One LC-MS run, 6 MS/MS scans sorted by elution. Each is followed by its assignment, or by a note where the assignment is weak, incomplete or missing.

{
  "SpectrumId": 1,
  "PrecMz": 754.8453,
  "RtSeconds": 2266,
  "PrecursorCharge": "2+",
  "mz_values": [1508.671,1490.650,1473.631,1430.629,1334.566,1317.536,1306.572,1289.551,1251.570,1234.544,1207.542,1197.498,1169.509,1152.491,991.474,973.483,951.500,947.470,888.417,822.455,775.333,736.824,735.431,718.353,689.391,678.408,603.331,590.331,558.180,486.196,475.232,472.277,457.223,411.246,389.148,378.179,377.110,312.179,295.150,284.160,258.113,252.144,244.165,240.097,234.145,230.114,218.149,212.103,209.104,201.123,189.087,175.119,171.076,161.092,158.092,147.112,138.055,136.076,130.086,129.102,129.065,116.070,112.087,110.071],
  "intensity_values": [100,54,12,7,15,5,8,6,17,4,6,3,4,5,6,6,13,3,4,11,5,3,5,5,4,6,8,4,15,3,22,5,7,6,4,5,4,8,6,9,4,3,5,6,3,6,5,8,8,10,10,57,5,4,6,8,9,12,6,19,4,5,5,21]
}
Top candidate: QEYDESGPGIVHR with a sodium ion in place of a proton (+21.982 Da) (unlocalised) - 0.90
Annotation: [(175.119, "y1"), (312.179, "y2"), (411.246, "y3"), (678.408, "y6"), (735.431, "y7"), (822.455, "y8"), (951.500, "y9"), (1251.570, "y11"), (258.113, "b2"), (558.180, "b4"), (1197.498, "b11"), (1334.566, "b12"), (158.092, "y1-17"), (295.150, "y2-17"), (1234.544, "y11-17"), (240.097, "b2-18"), (1317.536, "b12-17"), (230.114, "a2"), (1169.509, "a11"), (1306.572, "a12"), (1508.671, "p"), (212.103, "internal GPG"), (110.071, "imm(H)"), (112.087, "imm(R-17)"), (136.076, "imm(Y)")]

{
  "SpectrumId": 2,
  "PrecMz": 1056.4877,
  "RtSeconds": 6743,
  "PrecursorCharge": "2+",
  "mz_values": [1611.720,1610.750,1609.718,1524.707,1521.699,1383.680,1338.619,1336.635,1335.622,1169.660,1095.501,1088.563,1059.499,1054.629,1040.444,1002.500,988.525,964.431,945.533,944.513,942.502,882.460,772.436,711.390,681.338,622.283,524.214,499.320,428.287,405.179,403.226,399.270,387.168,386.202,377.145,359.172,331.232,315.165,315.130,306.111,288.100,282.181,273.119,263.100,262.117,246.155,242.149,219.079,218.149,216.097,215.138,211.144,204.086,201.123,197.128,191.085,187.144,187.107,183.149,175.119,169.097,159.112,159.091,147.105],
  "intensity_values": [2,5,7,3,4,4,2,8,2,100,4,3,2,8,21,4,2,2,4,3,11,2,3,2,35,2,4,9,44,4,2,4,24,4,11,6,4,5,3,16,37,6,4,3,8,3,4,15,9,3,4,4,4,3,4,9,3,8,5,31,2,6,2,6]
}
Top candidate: SMSVVSNASC(cam)TTN(deam)C(cam)LAPLAK - 0.50 / SMSVVSN(deam)ASC(cam)TTNC(cam)LAPLAK - 0.45
Annotation under the best match: [(218.149, "y2"), (331.232, "y3"), (428.287, "y4"), (499.320, "y5"), (772.436, "y7"), (1521.699, "y14"), (219.079, "b2"), (306.111, "b3"), (405.179, "b4"), (201.123, "y2-17"), (288.100, "b3-18"), (387.168, "b4-18"), (191.085, "a2"), (273.119, "internal SNA"), (282.181, "internal LAP")]

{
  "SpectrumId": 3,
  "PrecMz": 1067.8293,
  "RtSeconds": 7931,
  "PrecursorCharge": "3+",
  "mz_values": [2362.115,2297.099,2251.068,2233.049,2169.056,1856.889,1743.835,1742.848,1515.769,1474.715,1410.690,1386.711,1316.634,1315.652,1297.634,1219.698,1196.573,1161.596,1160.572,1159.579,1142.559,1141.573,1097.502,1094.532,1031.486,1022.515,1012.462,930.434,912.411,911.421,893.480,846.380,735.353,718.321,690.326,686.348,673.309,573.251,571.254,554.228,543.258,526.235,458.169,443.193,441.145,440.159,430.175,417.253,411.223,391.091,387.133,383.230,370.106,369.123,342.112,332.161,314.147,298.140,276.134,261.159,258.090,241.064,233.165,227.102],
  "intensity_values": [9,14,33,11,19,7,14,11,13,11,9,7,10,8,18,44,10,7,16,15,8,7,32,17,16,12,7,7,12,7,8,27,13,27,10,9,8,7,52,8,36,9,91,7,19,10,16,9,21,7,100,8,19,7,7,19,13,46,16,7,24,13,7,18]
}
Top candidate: C(cam)PEALFQPSFLGMESAGVH(cam)ETTFNSIM(ox)K - 0.20 / C(cam)PEALFQPSFLGM(ox)ESAGVH(cam)ETTFNSIMK - 0.05 / C(cam)PEALFQPSFLGM(ox)ESAGVHETTFNSIM(cam)K - 0.05 / other - 0.70
Annotation under the best match: [(258.090, "b2"), (387.133, "b3"), (458.169, "b4"), (571.254, "b5"), (718.321, "b6"), (846.380, "b7"), (1022.515, "y9-64"), (369.123, "b3-18"), (440.159, "b4-18"), (1012.462, "b9-18"), (430.175, "a4"), (543.258, "a5"), (690.326, "a6"), (298.140, "internal PEA"), (314.147, "internal PSF-18"), (332.161, "internal PSF"), (411.223, "internal PEAL"), (686.348, "internal PEALFQ")]

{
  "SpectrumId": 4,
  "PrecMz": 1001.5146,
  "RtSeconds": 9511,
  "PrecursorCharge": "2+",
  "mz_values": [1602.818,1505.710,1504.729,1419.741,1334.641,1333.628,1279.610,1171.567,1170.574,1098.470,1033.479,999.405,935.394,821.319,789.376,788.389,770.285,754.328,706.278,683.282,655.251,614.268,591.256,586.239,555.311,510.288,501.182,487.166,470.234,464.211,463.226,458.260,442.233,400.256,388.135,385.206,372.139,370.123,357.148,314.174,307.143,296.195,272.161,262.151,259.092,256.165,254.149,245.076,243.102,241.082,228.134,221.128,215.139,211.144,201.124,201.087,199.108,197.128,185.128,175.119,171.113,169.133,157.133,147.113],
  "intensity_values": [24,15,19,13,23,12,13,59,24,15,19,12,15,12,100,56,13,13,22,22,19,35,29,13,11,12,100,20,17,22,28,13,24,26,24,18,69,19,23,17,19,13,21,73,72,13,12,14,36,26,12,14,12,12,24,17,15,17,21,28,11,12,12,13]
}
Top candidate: AIAELGIYPAVDPLDSN(deam)SR - 0.95
Organism: Schistosoma mansoni
Annotation: [(175.119, "y1"), (262.151, "y2"), (464.211, "y4"), (789.376, "y7"), (1171.567, "y11"), (1334.641, "y12"), (1504.729, "y14"), (185.128, "b2"), (256.165, "b3"), (385.206, "b4"), (555.311, "b6"), (157.133, "a2")]

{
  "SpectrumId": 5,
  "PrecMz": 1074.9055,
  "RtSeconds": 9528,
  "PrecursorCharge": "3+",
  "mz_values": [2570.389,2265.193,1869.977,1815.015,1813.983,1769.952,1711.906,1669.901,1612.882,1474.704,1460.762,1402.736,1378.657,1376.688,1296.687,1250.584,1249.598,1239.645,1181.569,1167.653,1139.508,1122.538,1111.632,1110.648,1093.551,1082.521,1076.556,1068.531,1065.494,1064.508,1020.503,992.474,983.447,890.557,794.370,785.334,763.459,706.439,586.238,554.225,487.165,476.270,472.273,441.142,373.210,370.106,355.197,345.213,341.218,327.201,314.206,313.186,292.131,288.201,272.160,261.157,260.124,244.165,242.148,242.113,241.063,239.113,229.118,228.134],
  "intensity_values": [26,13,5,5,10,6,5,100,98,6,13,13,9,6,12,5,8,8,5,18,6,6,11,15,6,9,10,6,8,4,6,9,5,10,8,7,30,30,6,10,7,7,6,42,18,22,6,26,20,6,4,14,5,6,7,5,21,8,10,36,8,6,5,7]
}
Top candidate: TTGIVLDSGDGVTH(cam)TVPIYEGYALPHAILR - 0.15 / TTGIVLDSGDGVTHTVPIYEGYALPH(cam)AILR - 0.05 / TTGIVLDSGDGVTHTVPIYE(cam)GYALPHAILR - 0.05 / other - 0.75
Annotation under the best match: [(288.201, "y2"), (706.439, "y6"), (890.557, "y8"), (1110.648, "y10"), (1402.736, "y12"), (1612.882, "y14"), (260.124, "b3"), (373.210, "b4"), (472.273, "b5"), (345.213, "y6-17(2+)"), (242.113, "b3-18"), (355.197, "b4-18"), (272.160, "internal TGI"), (292.131, "internal GYA")]

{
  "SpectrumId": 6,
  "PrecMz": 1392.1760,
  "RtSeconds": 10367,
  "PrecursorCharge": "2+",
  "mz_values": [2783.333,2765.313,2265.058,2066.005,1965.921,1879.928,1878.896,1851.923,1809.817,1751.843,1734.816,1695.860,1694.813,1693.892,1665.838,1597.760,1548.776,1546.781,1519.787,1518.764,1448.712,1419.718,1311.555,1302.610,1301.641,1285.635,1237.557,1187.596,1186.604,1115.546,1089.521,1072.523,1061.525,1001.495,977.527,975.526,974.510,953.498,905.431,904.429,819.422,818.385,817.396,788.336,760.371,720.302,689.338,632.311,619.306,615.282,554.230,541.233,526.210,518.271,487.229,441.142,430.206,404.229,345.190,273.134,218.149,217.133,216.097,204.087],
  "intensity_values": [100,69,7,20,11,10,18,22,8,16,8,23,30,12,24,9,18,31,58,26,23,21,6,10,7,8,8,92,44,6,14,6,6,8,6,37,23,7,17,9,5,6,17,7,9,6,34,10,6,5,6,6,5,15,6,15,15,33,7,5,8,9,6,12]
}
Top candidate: AGPFGQLFRPDN(deam)FVFGQSGAGNNWAK - 0.50 / other - 0.50
Annotation: [(218.149, "y2"), (404.229, "y3"), (518.271, "y4"), (632.311, "y5"), (689.338, "y6"), (760.371, "y7"), (817.396, "y8"), (904.429, "y9"), (1089.521, "y11"), (1597.760, "y15"), (1809.817, "y17"), (905.431, "y17(2+)"), (1965.921, "y18"), (430.206, "b5"), (974.510, "b9"), (1186.604, "b11"), (1301.641, "b12"), (1448.712, "b13"), (1694.813, "b15"), (1751.843, "b16"), (1879.928, "b17"), (615.282, "y5-17"), (541.233, "b6-17"), (1734.816, "b16-17"), (1851.923, "a17"), (2783.333, "p"), (216.097, "internal SGA")]

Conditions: The sample originates from Schistosoma mansoni. Recorded for this sample: material: male head; time: adult, 45 days after mouse infection; sex: male. Enzyme: trypsin.